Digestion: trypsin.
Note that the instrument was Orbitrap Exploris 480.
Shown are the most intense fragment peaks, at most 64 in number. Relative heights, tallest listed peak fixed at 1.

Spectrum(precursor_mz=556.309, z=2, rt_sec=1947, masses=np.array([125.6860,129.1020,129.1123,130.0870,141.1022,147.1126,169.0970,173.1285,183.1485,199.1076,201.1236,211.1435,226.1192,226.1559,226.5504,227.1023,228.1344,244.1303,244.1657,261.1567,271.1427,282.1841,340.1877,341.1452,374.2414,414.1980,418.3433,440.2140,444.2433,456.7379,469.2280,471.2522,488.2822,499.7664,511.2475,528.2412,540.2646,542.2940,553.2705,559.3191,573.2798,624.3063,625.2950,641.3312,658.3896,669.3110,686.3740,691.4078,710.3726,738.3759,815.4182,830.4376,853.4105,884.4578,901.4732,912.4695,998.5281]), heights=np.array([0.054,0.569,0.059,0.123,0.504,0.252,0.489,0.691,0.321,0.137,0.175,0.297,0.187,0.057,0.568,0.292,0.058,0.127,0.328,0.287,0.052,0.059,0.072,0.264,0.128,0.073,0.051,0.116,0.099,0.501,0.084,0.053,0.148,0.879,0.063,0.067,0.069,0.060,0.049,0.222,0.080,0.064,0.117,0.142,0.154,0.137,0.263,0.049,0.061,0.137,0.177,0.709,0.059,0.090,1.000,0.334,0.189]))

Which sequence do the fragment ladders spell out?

The precursor has m/z 556.309 and charge 2+, which gives a neutral mass of 1110.603 Da.

y series, C-terminal residue first, counted from water plus a proton (19.018):
y1 147.1126: +128.0948 = K
y2 261.1567: +114.0441 = N
y3 374.2414: +113.0847 = L/I
y4 488.2822: +114.0408 = N
y5 559.3191: +71.0369 = A
y6 658.3896: +99.0705 = V
y8 830.4376: +172.0480 = tentatively D + G, order unknown
y9 901.4732: +71.0356 = A
y10 998.5281: +97.0549 = P
Whole peptide (MH+) minus the last y ion: 113.08 = L/I

b series, read from the N-terminus, starting from a proton (1.007):
b2 211.1435: +210.1362 = tentatively L/I + P, order unknown
b3 282.1841: +71.0406 = A
b 738.3759: +456.1918 = a stretch of undetermined residues
From the last b ion to the whole peptide (MH+ - H2O): 355.22 = a stretch of undetermined residues

These singly charged ions give only part of the sequence: LPA[172.0480]VANLNK. Each L may be isoleucine.

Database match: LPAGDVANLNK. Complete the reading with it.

Gap 172.0480 -> GD (172.048)
Whole peptide: calculated 1110.603 Da, measured 1110.603.

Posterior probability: 0.99
Fragment annotation: y_1 147.1126 | y_2 261.1567 | y_3 374.2414 | y_4 488.2822 | y_5 559.3191 | y_6 658.3896 | y_8 830.4376 | y_9 901.4732 | y_10 998.5281 | y_10²⁺ 499.7664 | b_2 211.1435 | b_3 282.1841 | b_8 738.3759 | y_1-H2O 129.1020 | y_1-NH3 130.0870 | y_2-NH3 244.1303 | y_4-NH3 471.2522 | y_5-NH3 542.2940 | y_9-NH3 884.4578 | a_2 183.1485 | internal PA-CO 141.1022 | internal PA 169.0970 | internal PAG 226.1192 | internal NL 228.1344 | internal PAGD 341.1452 | internal PAGDV 440.2140 | internal PAGDVA 511.2475
Looks chimeric with: TVPELEAEPK/2 at m/z 556.80, with b_2 201.1236 | y_2 244.1657 | y_4 444.2433 | y_6 686.3740 | y_7 815.4182 | y_8 912.4695